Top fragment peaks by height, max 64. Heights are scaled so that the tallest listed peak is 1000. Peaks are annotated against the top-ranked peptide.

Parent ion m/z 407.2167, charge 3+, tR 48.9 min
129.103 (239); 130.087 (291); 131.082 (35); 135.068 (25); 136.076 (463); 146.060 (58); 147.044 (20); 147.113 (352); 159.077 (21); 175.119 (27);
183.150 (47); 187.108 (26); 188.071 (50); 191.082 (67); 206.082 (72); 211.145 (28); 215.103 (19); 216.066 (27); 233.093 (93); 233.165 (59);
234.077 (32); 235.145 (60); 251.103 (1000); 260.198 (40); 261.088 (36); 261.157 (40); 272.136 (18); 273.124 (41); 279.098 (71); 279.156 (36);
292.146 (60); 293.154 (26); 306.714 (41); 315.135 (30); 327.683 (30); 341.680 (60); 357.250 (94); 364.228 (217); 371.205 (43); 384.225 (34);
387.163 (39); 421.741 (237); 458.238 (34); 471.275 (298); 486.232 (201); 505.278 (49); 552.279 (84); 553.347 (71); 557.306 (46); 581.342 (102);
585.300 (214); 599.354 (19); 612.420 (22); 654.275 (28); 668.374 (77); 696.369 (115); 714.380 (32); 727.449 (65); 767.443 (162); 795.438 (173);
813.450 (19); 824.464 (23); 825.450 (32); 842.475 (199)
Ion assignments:
y1-H2O	129.103
y1-NH3	130.087
immonium Y	136.076
y1	147.113
int PL-CO	183.150
int VD-CO	187.108
int PL	211.145
int VD	215.103
a2	251.103
y2	260.198
b2-H2O	261.088
int DR	272.136
b2	279.098
y5(2+)	306.714
y3	357.250
y6(2+)	364.228
int DRV	371.205
int DDR	387.163
y7(2+)	421.741
y8(2+)	471.275
int VDDR	486.232
y5	612.420
y6	727.449
y7-H2O	824.464
y7-NH3	825.450
y7	842.475
Putative peptide: DYVDDRVPLK - 0.99
Precursor error: +3.1 ppm | Share of listed intensity explained: 65% | Bond coverage: 7 of 9 | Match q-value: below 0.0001 | From protein: Eukaryotic translation initiation factor 4E transporter isoform X1 (eif4enif1, A0AC58JRD3) | Protein's organism: Danio rerio | Observed mass: 1218.628 Da

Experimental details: The sample comes from Danio rerio. Enzymatic digestion was performed using trypsin. For these spectra the fragmentation method was HCD.